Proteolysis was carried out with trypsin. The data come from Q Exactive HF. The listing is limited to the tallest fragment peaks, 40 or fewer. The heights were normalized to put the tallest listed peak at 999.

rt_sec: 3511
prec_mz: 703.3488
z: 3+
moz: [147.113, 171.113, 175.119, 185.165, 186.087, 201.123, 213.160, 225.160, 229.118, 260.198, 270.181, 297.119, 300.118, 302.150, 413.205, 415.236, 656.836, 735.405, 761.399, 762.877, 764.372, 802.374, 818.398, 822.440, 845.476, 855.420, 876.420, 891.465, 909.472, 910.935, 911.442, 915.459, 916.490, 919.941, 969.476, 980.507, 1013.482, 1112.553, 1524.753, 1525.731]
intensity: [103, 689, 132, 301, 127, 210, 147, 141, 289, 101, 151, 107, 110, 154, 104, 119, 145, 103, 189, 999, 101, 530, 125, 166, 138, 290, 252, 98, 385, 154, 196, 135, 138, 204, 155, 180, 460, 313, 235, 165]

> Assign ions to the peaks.
175.12: y1
761.40: y6
876.42: y7
1013.48: y8
1112.55: y9
1524.75: y13
762.88: y13^2+
855.42: y15^2+
919.94: y16^2+
969.48: y17^2+
171.11: b2
270.18: b3
818.40: y14-17^2+
910.94: y16-18^2+
186.09: int. GQ
201.12: int. VE-28
229.12: int. VE
413.21: int. PESV
911.44: y16-18^2+ M+1

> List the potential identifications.
#1 VAVEGQPESVVHDIENMVR	90%

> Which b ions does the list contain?
b2 and b3.

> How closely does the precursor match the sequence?
Error -5.8 ppm vs. calculated m/z 703.3529.